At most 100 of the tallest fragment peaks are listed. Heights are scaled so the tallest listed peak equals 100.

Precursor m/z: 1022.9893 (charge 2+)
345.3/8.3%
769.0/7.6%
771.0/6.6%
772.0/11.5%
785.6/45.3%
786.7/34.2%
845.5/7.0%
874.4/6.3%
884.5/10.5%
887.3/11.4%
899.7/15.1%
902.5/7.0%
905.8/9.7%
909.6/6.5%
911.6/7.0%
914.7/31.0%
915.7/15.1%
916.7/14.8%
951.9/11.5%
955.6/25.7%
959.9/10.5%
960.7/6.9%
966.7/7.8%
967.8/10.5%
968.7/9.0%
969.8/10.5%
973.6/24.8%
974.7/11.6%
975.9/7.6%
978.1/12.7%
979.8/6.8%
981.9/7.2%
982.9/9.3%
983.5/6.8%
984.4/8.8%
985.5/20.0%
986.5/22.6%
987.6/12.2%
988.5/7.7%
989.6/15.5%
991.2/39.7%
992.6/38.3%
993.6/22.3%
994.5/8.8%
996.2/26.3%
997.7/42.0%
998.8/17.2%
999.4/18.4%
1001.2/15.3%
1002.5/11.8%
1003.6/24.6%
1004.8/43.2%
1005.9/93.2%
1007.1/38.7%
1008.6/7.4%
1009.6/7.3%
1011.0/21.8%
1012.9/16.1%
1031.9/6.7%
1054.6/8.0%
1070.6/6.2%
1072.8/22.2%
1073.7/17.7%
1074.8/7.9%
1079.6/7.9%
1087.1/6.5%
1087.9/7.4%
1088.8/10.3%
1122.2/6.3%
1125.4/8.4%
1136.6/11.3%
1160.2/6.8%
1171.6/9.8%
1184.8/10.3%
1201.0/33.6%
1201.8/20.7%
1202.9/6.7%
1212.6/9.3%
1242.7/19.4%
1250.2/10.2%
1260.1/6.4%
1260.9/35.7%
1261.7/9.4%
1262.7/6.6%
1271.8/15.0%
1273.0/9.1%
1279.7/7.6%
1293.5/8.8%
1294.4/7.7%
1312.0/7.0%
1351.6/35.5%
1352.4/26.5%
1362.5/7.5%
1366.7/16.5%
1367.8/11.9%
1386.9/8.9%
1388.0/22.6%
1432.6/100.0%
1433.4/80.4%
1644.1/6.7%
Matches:
1. TQTAEQDAGASAEPETLTPK [confident, 99%]
Modified residues: none
Formula: C84H137N23O36
Mass error: +2.1 ppm
From protein: Nop domain-containing protein (SELMODRAFT_121625, D8SPH1)
Protein's organism: Selaginella moellendorffii
Assigned peaks: y7 at 785.6 | b13 at 1260.9 | y12 at 1201.0 | y8 at 914.7 | b10-H2O at 955.6 | b10 at 973.6 | y10 at 1072.8 | y12 13C at 1201.8 | y9 at 985.5 | b13-H2O at 1242.7 | y10 13C at 1073.7 | y8 13C at 915.7 | y13 at 1271.8 | b10 13C at 974.7 | b9-H2O at 884.5 | y9-H2O at 967.8 | b13 13C at 1261.7 | y14 at 1386.9 | y3 at 345.3 | y10-H2O at 1054.6 | b9 at 902.5 | b8 at 845.5 | y16 at 1644.1

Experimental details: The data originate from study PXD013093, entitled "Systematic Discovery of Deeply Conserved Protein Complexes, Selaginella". Sample: Selaginella moellendorffii. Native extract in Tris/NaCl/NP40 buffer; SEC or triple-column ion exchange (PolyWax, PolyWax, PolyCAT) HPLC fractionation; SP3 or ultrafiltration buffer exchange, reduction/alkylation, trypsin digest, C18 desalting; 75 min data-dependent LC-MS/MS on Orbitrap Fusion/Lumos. The protein sample was treated with trypsin for digestion. Data acquired on Orbitrap Fusion Lumos. The fragment scans are low resolution (about ±0.5 m/z).